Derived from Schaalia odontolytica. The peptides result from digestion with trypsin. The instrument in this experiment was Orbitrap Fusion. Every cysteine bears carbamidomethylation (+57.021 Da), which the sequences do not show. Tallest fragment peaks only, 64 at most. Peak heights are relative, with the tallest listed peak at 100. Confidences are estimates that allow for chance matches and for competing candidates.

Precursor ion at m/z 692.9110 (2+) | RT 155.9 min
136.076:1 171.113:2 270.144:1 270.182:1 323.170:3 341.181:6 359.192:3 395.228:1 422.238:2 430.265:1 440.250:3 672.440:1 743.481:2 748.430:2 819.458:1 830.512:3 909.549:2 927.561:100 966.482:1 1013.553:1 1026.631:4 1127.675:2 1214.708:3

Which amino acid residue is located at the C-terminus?
R (arginine).

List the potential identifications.
VASTVPSASLIIAR [0.99]

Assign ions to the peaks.
y6 672.440
y7 743.481
y8 830.512
y9 927.561
y10 1026.631
y11 1127.675
y12 1214.708
b2 171.113
b4 359.192
y9-H2O 909.549
b4-H2O 341.181
b5-H2O 440.250

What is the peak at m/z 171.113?
The annotation at m/z 171.113 is b2, which stands for the first 2 residues (VA), charge 1+.